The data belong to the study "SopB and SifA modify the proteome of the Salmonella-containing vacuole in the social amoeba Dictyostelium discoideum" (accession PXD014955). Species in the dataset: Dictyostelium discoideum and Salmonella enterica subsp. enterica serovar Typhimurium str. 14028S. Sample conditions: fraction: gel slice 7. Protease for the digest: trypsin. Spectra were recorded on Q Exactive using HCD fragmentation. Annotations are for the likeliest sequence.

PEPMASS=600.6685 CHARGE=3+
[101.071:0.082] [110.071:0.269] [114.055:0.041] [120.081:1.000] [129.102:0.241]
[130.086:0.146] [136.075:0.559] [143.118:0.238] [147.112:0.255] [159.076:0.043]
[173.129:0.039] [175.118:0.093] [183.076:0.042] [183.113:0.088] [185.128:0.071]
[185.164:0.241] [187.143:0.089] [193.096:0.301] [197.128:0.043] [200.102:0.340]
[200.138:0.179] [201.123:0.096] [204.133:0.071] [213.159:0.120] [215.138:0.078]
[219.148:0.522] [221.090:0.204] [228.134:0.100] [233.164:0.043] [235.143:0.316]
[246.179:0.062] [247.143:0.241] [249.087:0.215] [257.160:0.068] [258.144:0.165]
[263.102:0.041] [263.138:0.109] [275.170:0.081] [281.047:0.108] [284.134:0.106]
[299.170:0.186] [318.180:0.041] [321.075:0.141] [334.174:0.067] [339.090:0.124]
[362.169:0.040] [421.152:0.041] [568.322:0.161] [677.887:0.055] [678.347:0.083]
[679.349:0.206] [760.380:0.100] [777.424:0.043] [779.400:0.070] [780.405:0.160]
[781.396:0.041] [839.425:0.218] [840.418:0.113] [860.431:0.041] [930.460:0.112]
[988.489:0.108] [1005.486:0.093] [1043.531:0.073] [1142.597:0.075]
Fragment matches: y3 +HAG (284.134), y5(2+) +QI (263.138), y7 +PG (679.349), y9 +NH (930.460), y10 +L (1043.531), y11 +V (1142.597), y13(2+) +VI (677.887), y15(2+) +AQ (777.424), b2 +FV (247.143), b3 +A (318.180), a2 (219.148), int. VAQ (299.170), imm. Q (101.071), imm. H (110.071), imm. F (120.081)
Assignment: FVAQVIVLNHPGQIHAG, probability 0.95
Mods: none; Error: -0.3 ppm; Explained intensity: 33%; Bonds covered: 9 of 16; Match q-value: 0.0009